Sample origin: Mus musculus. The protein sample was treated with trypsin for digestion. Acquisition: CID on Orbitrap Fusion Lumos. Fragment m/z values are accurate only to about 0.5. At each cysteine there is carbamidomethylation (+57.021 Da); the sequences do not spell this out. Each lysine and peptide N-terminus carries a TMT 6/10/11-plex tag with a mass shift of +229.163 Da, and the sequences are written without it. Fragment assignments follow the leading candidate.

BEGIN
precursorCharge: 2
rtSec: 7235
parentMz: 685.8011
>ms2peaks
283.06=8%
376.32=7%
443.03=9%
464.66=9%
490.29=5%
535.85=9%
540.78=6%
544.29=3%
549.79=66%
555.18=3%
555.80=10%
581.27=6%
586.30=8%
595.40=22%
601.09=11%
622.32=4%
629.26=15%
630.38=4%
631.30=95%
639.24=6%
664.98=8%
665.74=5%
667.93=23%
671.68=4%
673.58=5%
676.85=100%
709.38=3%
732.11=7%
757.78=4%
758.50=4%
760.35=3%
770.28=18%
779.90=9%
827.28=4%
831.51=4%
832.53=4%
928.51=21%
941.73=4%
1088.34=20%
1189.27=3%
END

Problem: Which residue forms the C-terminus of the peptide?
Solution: Tyrosine (Y).

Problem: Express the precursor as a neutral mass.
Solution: 1369.588 Da, the result of (m/z minus 1.00728) times 2.

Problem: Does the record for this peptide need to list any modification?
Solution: No, none to report.

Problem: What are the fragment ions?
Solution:
  283.06 y2
  443.03 y3
  601.09 y5
  732.11 y6
  639.24 b3
  770.28 b4
  827.28 b5
  928.51 b6
  1088.34 b7
  1189.27 b8
  676.85 prec-H2O++

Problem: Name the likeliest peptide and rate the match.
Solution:
1. FDFMGTCTY, probability 0.99

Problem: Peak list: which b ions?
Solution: b3, b4, b5, b6, b7 and b8.

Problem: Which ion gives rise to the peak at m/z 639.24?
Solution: m/z 639.24 is labelled b3, which refers to the first 3 residues (FDF), charge 1+.

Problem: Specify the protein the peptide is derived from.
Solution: Mucin-2 (Fcgbp, E9Q9C6), residues 464 to 472.